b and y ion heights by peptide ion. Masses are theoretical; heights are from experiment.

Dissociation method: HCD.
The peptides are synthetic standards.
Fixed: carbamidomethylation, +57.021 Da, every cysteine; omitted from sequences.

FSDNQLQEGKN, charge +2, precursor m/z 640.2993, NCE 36
peak 133.06 / 42.6 = y(1)
peak 235.11 / 61.7 = b(2)
peak 261.16 / 46.8 = y(2)
peak 318.18 / 100.0 = y(3)
peak 350.13 / 24.5 = b(3)
peak 447.22 / 81.9 = y(4)
peak 464.18 / 45.8 = b(4)
peak 575.28 / 47.9 = y(5)
peak 592.24 / 28.7 = b(5)
peak 688.36 / 60.6 = y(6)
peak 705.32 / 8.5 = b(6)
peak 816.42 / 12.8 = y(7)
peak 930.46 / 19.2 = y(8)
peak 1045.49 / 24.5 = y(9)
peak 1132.52 / 27.7 = y(10)

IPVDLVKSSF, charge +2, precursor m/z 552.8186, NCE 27
peak 166.09 / 3.0 = y(1)
peak 211.14 / 9.0 = b(2)
peak 253.12 / 3.0 = y(2)
peak 310.21 / 3.0 = b(3)
peak 340.15 / 1.0 = y(3)
peak 425.24 / 5.0 = b(4)
peak 468.25 / 7.0 = y(4)
peak 470.28 / 1.0 = b(9)^2
peak 496.28 / 100.0 = y(9)^2
peak 538.32 / 2.0 = b(5)
peak 567.31 / 6.0 = y(5)
peak 637.39 / 2.0 = b(6)
peak 680.40 / 5.0 = y(6)
peak 795.42 / 21.0 = y(7)
peak 894.49 / 15.0 = y(8)
peak 991.55 / 10.0 = y(9)

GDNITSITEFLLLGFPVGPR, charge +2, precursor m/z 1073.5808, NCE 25
peak 175.12 / 3.0 = y(1)
peak 272.17 / 4.0 = y(2)
peak 287.10 / 8.0 = b(3)
peak 329.19 / 14.0 = y(3)
peak 400.18 / 6.0 = b(4)
peak 428.26 / 1.0 = y(4)
peak 501.23 / 7.0 = b(5)
peak 525.31 / 50.0 = y(5)
peak 588.26 / 3.0 = b(6)
peak 672.38 / 30.0 = y(6)
peak 701.35 / 7.0 = b(7)
peak 729.40 / 100.0 = y(7)
peak 802.39 / 4.0 = b(8)
peak 842.49 / 49.0 = y(8)
peak 931.44 / 3.0 = b(9)
peak 955.57 / 38.0 = y(9)
peak 1045.07 / 1.0 = y(19)^2
peak 1068.66 / 24.0 = y(10)
peak 1078.51 / 5.0 = b(10)
peak 1191.59 / 9.0 = b(11)
peak 1215.72 / 32.0 = y(11)
peak 1304.67 / 7.0 = b(12)
peak 1344.77 / 19.0 = y(12)
peak 1417.76 / 6.0 = b(13)
peak 1445.82 / 63.0 = y(13)
peak 1474.78 / 3.0 = b(14)
peak 1558.90 / 13.0 = y(14)
peak 1621.85 / 2.0 = b(15)
peak 1645.93 / 19.0 = y(15)
peak 1746.98 / 19.0 = y(16)

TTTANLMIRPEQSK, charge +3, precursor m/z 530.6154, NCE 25
peak 147.11 / 2.0 = y(1)
peak 203.10 / 16.0 = b(2)
peak 494.77 / 3.0 = y(8)^2
peak 551.31 / 4.0 = y(9)^2
peak 588.30 / 2.0 = y(5)
peak 608.33 / 15.0 = y(10)^2
peak 643.85 / 22.0 = y(11)^2
peak 694.37 / 100.0 = y(12)^2
peak 744.40 / 2.0 = y(6)
peak 744.90 / 8.0 = y(13)^2
peak 857.48 / 2.0 = y(7)
peak 988.52 / 2.0 = y(8)

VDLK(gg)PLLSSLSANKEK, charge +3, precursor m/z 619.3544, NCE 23
peak 147.11 / 4.0 = y(1)
peak 215.10 / 17.0 = b(2)
peak 328.19 / 8.0 = b(3)
peak 338.68 / 4.0 = y(6)^2
peak 395.23 / 4.0 = y(7)^2
peak 438.74 / 5.0 = y(8)^2
peak 447.28 / 7.0 = b(7)^2
peak 482.26 / 8.0 = y(9)^2
peak 490.79 / 4.0 = b(8)^2
peak 538.80 / 4.0 = y(10)^2
peak 570.32 / 29.0 = b(4)
peak 589.33 / 8.0 = y(5)
peak 643.87 / 100.0 = y(12)^2
peak 676.36 / 34.0 = y(6)
peak 764.94 / 50.0 = y(13)^2
peak 780.46 / 7.0 = b(6)
peak 821.48 / 55.0 = y(14)^2
peak 876.48 / 8.0 = y(8)
peak 878.99 / 37.0 = y(15)^2
peak 893.55 / 8.0 = b(7)
peak 963.51 / 10.0 = y(9)
peak 980.58 / 4.0 = b(8)
peak 1067.61 / 5.0 = b(9)
peak 1286.73 / 6.0 = y(12)

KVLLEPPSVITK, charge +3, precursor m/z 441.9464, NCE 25
peak 147.11 / 3.0 = y(1)
peak 248.16 / 5.0 = y(2)
peak 292.19 / 3.0 = b(5)^2
peak 322.70 / 7.0 = y(6)^2
peak 340.72 / 2.0 = b(6)^2
peak 341.25 / 10.0 = b(3)
peak 361.24 / 5.0 = y(3)
peak 371.23 / 100.0 = y(7)^2
peak 454.34 / 35.0 = b(4)
peak 460.31 / 4.0 = y(4)
peak 547.34 / 15.0 = y(5)
peak 583.38 / 55.0 = b(5)
peak 644.40 / 60.0 = y(6)
peak 680.43 / 5.0 = b(6)
peak 741.45 / 35.0 = y(7)

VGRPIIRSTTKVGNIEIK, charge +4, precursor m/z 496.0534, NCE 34
peak 147.11 / 100.0 = y(1)
peak 157.10 / 11.9 = b(2)
peak 260.20 / 61.0 = y(2)
peak 313.20 / 13.6 = b(3)
peak 389.24 / 10.2 = y(3)
peak 396.76 / 5.1 = b(7)^2
peak 436.94 / 22.0 = b(12)^3
peak 455.95 / 6.8 = b(13)^3
peak 490.80 / 5.1 = b(9)^2
peak 493.96 / 5.1 = b(14)^3
peak 502.32 / 6.8 = y(4)
peak 523.34 / 6.8 = b(5)
peak 531.66 / 10.2 = b(15)^3
peak 541.33 / 23.7 = b(10)^2
peak 557.01 / 3.4 = y(15)^3
peak 574.67 / 27.1 = b(16)^3
peak 605.37 / 76.3 = b(11)^2
peak 612.37 / 5.1 = b(17)^3
peak 616.37 / 10.2 = y(5)
peak 636.42 / 6.8 = b(6)
peak 654.91 / 6.8 = b(12)^2
peak 673.39 / 40.7 = y(6)
peak 683.42 / 11.9 = b(13)^2
peak 740.44 / 16.9 = b(14)^2
peak 772.46 / 8.5 = y(7)
peak 796.98 / 5.1 = b(15)^2
peak 861.50 / 13.6 = b(16)^2

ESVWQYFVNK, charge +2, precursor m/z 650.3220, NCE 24
peak 147.11 / 11.0 = y(1)
peak 217.08 / 18.0 = b(2)
peak 261.16 / 41.0 = y(2)
peak 316.15 / 20.0 = b(3)
peak 360.22 / 27.0 = y(3)
peak 399.71 / 2.0 = y(6)^2
peak 492.75 / 46.0 = y(7)^2
peak 502.23 / 10.0 = b(4)
peak 507.29 / 40.0 = y(4)
peak 542.28 / 15.0 = y(8)^2
peak 585.80 / 2.0 = y(9)^2
peak 630.29 / 6.0 = b(5)
peak 670.36 / 88.0 = y(5)
peak 793.35 / 5.0 = b(6)
peak 798.41 / 79.0 = y(6)
peak 940.42 / 3.0 = b(7)
peak 984.49 / 100.0 = y(7)
peak 1039.49 / 3.0 = b(8)
peak 1083.56 / 15.0 = y(8)
peak 1170.59 / 3.0 = y(9)

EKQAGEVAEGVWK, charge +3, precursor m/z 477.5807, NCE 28
peak 147.11 / 12.0 = y(1)
peak 258.14 / 4.0 = b(2)
peak 322.16 / 2.0 = b(6)^2
peak 333.19 / 38.0 = y(2)
peak 345.18 / 7.0 = y(6)^2
peak 371.69 / 4.0 = b(7)^2
peak 394.72 / 4.0 = y(7)^2
peak 407.21 / 1.0 = b(8)^2
peak 432.26 / 5.0 = y(3)
peak 457.24 / 4.0 = b(4)
peak 489.28 / 55.0 = y(4)
peak 514.26 / 6.0 = b(5)
peak 618.32 / 67.0 = y(5)
peak 643.30 / 29.0 = b(6)
peak 651.35 / 2.0 = y(12)^2
peak 689.36 / 100.0 = y(6)
peak 742.37 / 9.0 = b(7)
peak 788.43 / 19.0 = y(7)
peak 813.41 / 3.0 = b(8)
peak 917.47 / 2.0 = y(8)

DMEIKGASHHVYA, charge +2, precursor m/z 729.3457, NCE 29
peak 247.07 / 27.0 = b(2)
peak 253.12 / 15.0 = y(2)
peak 376.12 / 76.0 = b(3)
peak 489.25 / 12.0 = y(4)
peak 541.79 / 15.0 = y(10)^2
peak 553.76 / 97.0 = b(10)^2
peak 603.29 / 100.0 = b(11)^2
peak 606.31 / 7.0 = y(11)^2
peak 671.83 / 14.0 = y(12)^2
peak 684.82 / 33.0 = b(12)^2
peak 745.35 / 7.0 = b(7)
peak 832.39 / 5.0 = b(8)
peak 841.40 / 38.0 = y(8)
peak 969.45 / 71.0 = b(9)
peak 1082.57 / 10.0 = y(10)
peak 1106.50 / 12.0 = b(10)

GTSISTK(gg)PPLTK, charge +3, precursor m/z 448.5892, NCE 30
peak 147.11 / 5.0 = y(1)
peak 159.08 / 11.0 = b(2)
peak 248.16 / 8.0 = y(2)
peak 278.18 / 15.0 = y(5)^2
peak 359.19 / 1.0 = b(4)
peak 361.24 / 2.0 = y(3)
peak 399.25 / 7.0 = y(6)^2
peak 449.77 / 4.0 = y(7)^2
peak 458.30 / 19.0 = y(4)
peak 493.29 / 8.0 = y(8)^2
peak 549.83 / 1.0 = y(9)^2
peak 555.35 / 100.0 = y(5)
peak 593.35 / 1.0 = y(10)^2
peak 789.41 / 1.0 = b(7)
peak 797.49 / 4.0 = y(6)
peak 898.54 / 3.0 = y(7)
peak 985.57 / 13.0 = y(8)

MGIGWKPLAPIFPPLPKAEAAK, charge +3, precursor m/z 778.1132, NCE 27
peak 147.11 / 2.0 = y(1)
peak 289.19 / 2.0 = y(3)
peak 302.15 / 2.0 = b(3)
peak 462.78 / 5.0 = y(9)^2
peak 477.77 / 2.0 = b(9)^2
peak 511.31 / 100.0 = y(10)^2
peak 526.29 / 18.0 = b(10)^2
peak 545.25 / 6.0 = b(5)
peak 582.83 / 5.0 = b(11)^2
peak 584.84 / 16.0 = y(11)^2
peak 656.37 / 3.0 = b(12)^2
peak 673.35 / 3.0 = b(6)
peak 689.91 / 6.0 = y(13)^2
peak 714.41 / 11.0 = y(7)
peak 770.40 / 2.0 = b(7)
peak 827.50 / 2.0 = y(8)
peak 830.50 / 5.0 = y(16)^2
peak 883.49 / 3.0 = b(8)
peak 894.54 / 4.0 = y(17)^2
peak 924.55 / 29.0 = y(9)
peak 954.52 / 21.0 = b(9)
peak 1016.09 / 2.0 = y(19)^2
peak 1021.60 / 54.0 = y(10)
peak 1093.61 / 1.0 = b(21)^2
peak 1164.66 / 21.0 = b(11)
peak 1168.67 / 8.0 = y(11)
peak 1311.73 / 28.0 = b(12)
peak 1378.81 / 1.0 = y(13)